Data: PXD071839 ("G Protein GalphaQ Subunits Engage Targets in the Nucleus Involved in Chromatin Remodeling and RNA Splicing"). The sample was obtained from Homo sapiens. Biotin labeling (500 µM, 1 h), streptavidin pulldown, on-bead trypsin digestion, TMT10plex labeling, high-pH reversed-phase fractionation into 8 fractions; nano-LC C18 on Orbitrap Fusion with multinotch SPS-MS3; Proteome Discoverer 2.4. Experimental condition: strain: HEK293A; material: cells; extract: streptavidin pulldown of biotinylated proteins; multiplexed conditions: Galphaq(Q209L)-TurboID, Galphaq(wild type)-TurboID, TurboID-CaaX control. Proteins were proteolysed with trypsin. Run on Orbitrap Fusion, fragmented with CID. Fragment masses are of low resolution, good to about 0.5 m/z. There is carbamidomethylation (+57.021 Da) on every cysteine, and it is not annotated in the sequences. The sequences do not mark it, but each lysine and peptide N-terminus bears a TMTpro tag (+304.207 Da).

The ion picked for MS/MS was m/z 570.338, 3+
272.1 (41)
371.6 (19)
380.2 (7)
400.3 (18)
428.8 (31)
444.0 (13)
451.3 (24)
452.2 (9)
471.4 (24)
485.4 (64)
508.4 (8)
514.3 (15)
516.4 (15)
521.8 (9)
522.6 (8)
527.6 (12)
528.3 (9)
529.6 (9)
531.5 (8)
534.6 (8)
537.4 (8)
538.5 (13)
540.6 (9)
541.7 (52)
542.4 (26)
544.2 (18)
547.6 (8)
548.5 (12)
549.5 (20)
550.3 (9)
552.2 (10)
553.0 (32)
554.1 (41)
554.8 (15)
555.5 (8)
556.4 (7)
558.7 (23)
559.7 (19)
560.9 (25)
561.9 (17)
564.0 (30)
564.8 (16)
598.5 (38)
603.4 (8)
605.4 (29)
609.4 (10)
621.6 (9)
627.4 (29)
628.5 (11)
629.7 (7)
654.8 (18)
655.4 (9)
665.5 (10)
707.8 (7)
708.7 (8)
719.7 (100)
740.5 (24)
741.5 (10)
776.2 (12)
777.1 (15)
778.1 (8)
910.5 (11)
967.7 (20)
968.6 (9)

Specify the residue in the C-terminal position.
Arginine [R].

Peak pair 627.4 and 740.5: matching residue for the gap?
Delta = 113.1; match: leucine or isoleucine (L/I) (residue mass 113.1).

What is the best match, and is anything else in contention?
GSGVHGGLIILEPR (high)

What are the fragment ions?
y2+ at 272.1, b6++ at 400.3, b7++ at 428.8, b8++ at 485.4, y4+ at 514.3, b9++ at 541.7, y10++ at 553.0, b10++ at 598.5, b4+ at 605.4, y5+ at 627.4, y5+ isotope at 628.5, b12++ at 719.7, y6+ at 740.5, y6+ isotope at 741.5, y8+ at 910.5, y9+ at 967.7, y9+ isotope at 968.6

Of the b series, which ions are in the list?
b4, b6, b7, b8, b9, b10 and b12.

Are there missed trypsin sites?
No missed cleavages.

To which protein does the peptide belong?
Liprin-beta-2 (PPFIBP2, Q8ND30), residues 741 to 754.